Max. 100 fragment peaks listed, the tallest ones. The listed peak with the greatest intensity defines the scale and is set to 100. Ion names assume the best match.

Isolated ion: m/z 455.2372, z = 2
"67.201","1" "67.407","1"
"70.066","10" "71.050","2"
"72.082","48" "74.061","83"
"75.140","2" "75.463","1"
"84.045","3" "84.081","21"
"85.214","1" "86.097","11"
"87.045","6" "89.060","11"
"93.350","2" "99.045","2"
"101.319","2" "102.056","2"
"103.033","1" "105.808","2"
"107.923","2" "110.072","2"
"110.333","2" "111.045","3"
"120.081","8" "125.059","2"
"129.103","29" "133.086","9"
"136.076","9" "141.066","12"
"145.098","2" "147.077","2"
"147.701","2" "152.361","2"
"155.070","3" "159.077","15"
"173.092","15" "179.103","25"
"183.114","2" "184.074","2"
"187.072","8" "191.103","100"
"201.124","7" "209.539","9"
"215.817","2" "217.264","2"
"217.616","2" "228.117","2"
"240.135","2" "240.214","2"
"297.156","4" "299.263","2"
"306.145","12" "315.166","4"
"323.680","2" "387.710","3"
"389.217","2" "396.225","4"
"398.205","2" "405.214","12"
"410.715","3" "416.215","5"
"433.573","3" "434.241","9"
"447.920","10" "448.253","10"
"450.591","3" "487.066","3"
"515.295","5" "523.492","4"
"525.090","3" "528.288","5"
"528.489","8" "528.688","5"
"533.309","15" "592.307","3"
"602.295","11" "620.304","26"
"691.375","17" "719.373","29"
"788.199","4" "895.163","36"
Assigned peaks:
191.10 y2
187.07 b2
315.17 b3
416.22 b4
620.30 b6
719.37 b7
410.72 b8++
173.09 y2-H2O
297.16 b3-H2O
398.21 b4-H2O
228.12 b5-H2O++
602.30 b6-H2O
159.08 a2
592.31 a6
691.38 a7
306.15 internal-TGF
405.21 internal-TGFV
434.24 internal-KTGF
72.08 imm. V
74.06 imm. T
84.05 imm. E-H2O
84.08 imm. K-NH3
102.06 imm. E
120.08 imm. F
Likeliest peptide: GEKTGFVTA - almost certain
Modifications: none
Chemical formula: C40H64N10O14
Calculated monoisotopic mass: 908.4603 Da
Share of listed intensity explained: 58%
Cleavages seen: 6 of 8
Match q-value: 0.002
Organism: Homo sapiens
Neutral mass: 908.460 Da
Order not fixed by the main ion series: G1-E2, G5-F6

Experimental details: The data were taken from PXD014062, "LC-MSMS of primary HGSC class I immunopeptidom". The material is from Homo sapiens. Experimental condition: material: ovarian tumor tissue; clinical group: high-grade serous ovarian carcinoma; extract: MHC class I immunoprecipitated peptides (W6/32). A protease was not used on the sample before the peptides were measured. Note that the instrument was Q Exactive HF.